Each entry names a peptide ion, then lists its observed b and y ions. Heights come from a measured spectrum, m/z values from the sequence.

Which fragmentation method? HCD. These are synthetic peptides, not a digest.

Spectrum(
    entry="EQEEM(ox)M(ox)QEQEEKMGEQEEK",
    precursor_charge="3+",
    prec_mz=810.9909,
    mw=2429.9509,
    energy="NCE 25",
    mass=[147.113, 258.108, 276.155, 387.151, 489.732, 533.257, 554.253, 618.774, 663.229, 682.804, 747.325, 811.354, 850.361, 884.872, 949.858, 958.390, 978.456, 1013.887, 1022.911, 1078.409, 1087.432],
    intensity=[2, 10, 3, 2, 5, 2, 7, 10, 1, 14, 20, 100, 6, 35, 3, 36, 1, 7, 28, 8, 38],
    ann=["y(1)+", "b(2)+", "y(2)+", "b(3)+", "y(8)++", "y(4)+", "y(9)++", "y(10)++", "b(5)+", "y(11)++", "y(12)++", "y(13)++", "y(7)+", "y(14)++", "b(15)++", "y(15)++", "y(8)+", "b(16)++", "y(16)++", "b(17)++", "y(17)++"]
)

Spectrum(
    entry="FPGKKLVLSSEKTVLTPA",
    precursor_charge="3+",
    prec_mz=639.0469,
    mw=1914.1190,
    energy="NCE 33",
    mass=[187.108, 245.128, 288.155, 430.245, 442.292, 558.340, 657.893, 671.424, 708.417, 757.951, 770.492, 814.493, 865.017, 970.608, 1186.683],
    intensity=[100, 3, 6, 3, 2, 2, 3, 2, 6, 4, 5, 4, 7, 2, 2],
    ann=["y(2)+", "b(2)+", "y(3)+", "b(4)+", "b(8)++", "b(5)+", "b(12)++", "b(6)+", "b(13)++", "b(14)++", "b(7)+", "b(15)++", "b(16)++", "b(9)+", "b(11)+"]
)

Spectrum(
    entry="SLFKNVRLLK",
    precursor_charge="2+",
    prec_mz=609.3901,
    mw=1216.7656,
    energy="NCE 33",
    mass=[147.113, 201.123, 260.197, 348.192, 371.750, 373.281, 423.253, 435.798, 476.287, 479.795, 509.332, 529.382, 536.337, 565.874, 590.330, 628.450, 742.493, 845.499, 870.588, 958.583, 1017.657, 1071.667],
    intensity=[24, 38, 10, 4, 2, 5, 12, 21, 2, 5, 66, 10, 8, 9, 5, 16, 100, 5, 66, 5, 58, 8],
    ann=["y(1)+", "b(2)+", "y(2)+", "b(3)+", "y(6)++", "y(3)+", "b(7)++", "y(7)++", "b(4)+", "b(8)++", "y(8)++", "y(4)+", "b(9)++", "y(9)++", "b(5)+", "y(5)+", "y(6)+", "b(7)+", "y(7)+", "b(8)+", "y(8)+", "b(9)+"]
)

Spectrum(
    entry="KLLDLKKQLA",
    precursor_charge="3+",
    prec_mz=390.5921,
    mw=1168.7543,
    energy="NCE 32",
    mass=[203.139, 242.186, 294.197, 331.198, 350.739, 355.270, 408.253, 420.289, 459.293, 464.795, 470.297, 521.337, 587.388, 700.472, 711.476, 815.499],
    intensity=[21, 34, 16, 13, 100, 11, 16, 8, 61, 39, 66, 24, 68, 13, 8, 24],
    ann=["y(2)+", "b(2)+", "y(5)++", "y(3)+", "y(6)++", "b(3)+", "y(7)++", "b(7)++", "y(4)+", "y(8)++", "b(4)+", "y(9)++", "y(5)+", "y(6)+", "b(6)+", "y(7)+"]
)

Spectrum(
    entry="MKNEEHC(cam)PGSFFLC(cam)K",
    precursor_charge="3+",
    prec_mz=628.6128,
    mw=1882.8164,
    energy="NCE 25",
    mass=[147.113, 260.143, 307.143, 385.169, 420.228, 465.184, 478.239, 503.228, 542.221, 558.254, 567.296, 585.737, 626.784, 659.271, 691.305, 714.364, 732.805, 755.826, 769.330, 789.347, 801.396, 812.848, 858.418, 869.363, 876.895, 929.360, 955.471, 1115.501],
    intensity=[19, 14, 11, 5, 6, 48, 40, 2, 5, 27, 5, 4, 4, 7, 9, 6, 11, 7, 16, 8, 9, 100, 8, 6, 25, 16, 62, 6],
    ann=["y(1)+", "b(2)+", "y(2)+", "b(6)++", "y(3)+", "b(7)++", "y(8)++", "b(4)+", "b(9)++", "y(9)++", "y(4)+", "b(10)++", "y(10)++", "b(11)++", "y(11)++", "y(5)+", "b(12)++", "y(12)++", "b(6)+", "b(13)++", "y(6)+", "y(13)++", "y(7)+", "b(14)++", "y(14)++", "b(7)+", "y(8)+", "y(9)+"]
)

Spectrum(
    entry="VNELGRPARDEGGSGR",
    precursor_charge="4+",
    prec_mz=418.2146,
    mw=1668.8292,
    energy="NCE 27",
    mass=[214.119, 405.538, 443.232, 480.239, 486.247, 501.242, 524.261],
    intensity=[2, 7, 9, 2, 35, 4, 100],
    ann=["b(2)+", "y(12)+++", "y(13)+++", "b(14)+++", "y(14)+++", "y(10)++", "y(15)+++"]
)